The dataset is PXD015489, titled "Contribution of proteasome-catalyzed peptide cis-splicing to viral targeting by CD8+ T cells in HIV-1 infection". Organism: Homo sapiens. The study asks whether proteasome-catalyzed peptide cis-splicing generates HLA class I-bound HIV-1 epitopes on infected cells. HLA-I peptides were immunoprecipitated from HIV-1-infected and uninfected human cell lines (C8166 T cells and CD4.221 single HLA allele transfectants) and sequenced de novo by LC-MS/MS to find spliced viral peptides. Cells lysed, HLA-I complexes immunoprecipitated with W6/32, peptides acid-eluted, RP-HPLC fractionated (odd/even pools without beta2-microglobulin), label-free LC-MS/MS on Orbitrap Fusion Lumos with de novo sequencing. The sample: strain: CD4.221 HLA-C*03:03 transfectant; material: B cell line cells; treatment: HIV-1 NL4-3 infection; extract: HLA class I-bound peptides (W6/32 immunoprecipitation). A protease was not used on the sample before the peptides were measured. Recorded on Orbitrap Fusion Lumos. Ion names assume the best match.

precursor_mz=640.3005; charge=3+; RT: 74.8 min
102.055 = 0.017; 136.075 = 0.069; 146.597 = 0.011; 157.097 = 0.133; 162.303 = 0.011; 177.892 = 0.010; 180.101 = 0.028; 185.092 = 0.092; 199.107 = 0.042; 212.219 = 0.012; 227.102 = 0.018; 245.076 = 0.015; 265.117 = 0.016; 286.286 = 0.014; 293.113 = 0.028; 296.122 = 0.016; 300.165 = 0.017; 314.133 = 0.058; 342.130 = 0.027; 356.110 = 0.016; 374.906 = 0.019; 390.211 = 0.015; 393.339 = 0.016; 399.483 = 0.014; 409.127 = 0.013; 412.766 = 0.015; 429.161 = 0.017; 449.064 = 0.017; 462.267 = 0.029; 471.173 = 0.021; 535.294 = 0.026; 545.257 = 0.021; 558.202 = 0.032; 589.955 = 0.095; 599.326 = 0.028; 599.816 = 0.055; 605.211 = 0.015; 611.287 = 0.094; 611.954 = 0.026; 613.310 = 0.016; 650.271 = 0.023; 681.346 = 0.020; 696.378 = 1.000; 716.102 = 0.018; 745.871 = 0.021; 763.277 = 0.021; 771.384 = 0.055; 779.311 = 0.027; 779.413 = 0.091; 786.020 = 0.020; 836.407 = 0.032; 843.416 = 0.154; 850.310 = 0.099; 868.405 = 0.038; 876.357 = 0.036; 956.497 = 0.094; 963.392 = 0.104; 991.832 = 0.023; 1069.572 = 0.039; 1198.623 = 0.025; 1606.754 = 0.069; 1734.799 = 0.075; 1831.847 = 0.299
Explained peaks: 462.267 is y4, 599.326 is y5 +H, 300.165 is y5²⁺, 696.378 is y6 +P, 843.416 is y7 +M(+15.99), 956.497 is y8 +L, 1069.572 is y9 +L, 535.294 is y9²⁺, 1198.623 is y10 +E, 599.816 is y10²⁺, 681.346 is y11²⁺ +Y, 745.871 is y12²⁺ +E, 1734.799 is y14 +ED, 1831.847 is y15 +P, 611.287 is y15³⁺, 185.092 is b2 +SP, 314.133 is b3 +E, 429.161 is b4 +D, 558.202 is b5 +E, 850.310 is b7 +YE, 963.392 is b8 +L, 779.413 is y7-CH4SO, 296.122 is b3-H2O, 157.097 is a2, 199.107 is internal PE-CO, 227.102 is internal PE, 245.076 is internal ED, 265.117 is internal EY-CO, 293.113 is internal EY, 342.130 is internal PED, 471.173 is internal PEDE, 763.277 is internal PEDEYE, 102.055 is immonium E, 136.075 is immonium Y
Proposed peptide: SPEDEYELLM(+15.99)PHRISS
How sure: 99%
Modifications: oxidation on M10
Formula: C82H127N21O30S
Mass error: +1.0 ppm
Explained intensity: 80%
Protein: Germinal center-associated signaling and motility protein (GCSAM, Q8N6F7)
Protein's organism: Homo sapiens
Stretches of unproven order: R13-S16